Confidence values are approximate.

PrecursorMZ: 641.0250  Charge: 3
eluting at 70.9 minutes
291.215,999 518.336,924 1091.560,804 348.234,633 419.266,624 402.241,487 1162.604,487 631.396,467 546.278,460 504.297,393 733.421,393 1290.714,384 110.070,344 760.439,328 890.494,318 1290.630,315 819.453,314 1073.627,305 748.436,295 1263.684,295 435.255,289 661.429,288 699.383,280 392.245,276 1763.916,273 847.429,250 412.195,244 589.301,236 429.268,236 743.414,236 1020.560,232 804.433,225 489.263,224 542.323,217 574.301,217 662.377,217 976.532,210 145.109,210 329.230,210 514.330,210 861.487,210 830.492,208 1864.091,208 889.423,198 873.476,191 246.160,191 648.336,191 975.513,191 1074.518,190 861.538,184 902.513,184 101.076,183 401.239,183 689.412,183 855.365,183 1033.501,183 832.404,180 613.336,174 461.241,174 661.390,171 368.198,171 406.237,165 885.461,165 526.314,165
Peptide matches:
- (+144.10)-RQIFAESDAQIVQK(+144.10), very high
Molecular formula: C79[13C]6H141N23[15N]2O25 | Theoretical neutral mass: 1920.0672 Da | Precursor error: -7.3 ppm | Share of listed intensity explained: 33% | Bond coverage: 8 of 13 | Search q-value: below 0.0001 | Species: Acidithiobacillus ferrooxidans | Neutral mass: 1920.053 Da | Stretches of unproven order: R1-Q2, I3-F4, A5-S7, Q10-I11
Ion assignments:
- 145.11: tag ion
- 291.22: y1
- 402.24: y2-NH3
- 419.27: y2
- 429.27: b2
- 461.24: IFAE internal
- 518.34: y3
- 546.28: b8²⁺
- 661.43: a4
- 689.41: b4
- 976.53: b7
- 1074.52: b8-NH3
- 1091.56: b8
- 1162.60: b9

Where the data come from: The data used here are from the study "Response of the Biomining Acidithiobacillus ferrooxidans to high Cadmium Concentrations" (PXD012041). Biological source: Acidithiobacillus ferrooxidans ATCC 53993. Cleavage enzyme: trypsin. Recorded on TripleTOF 5600.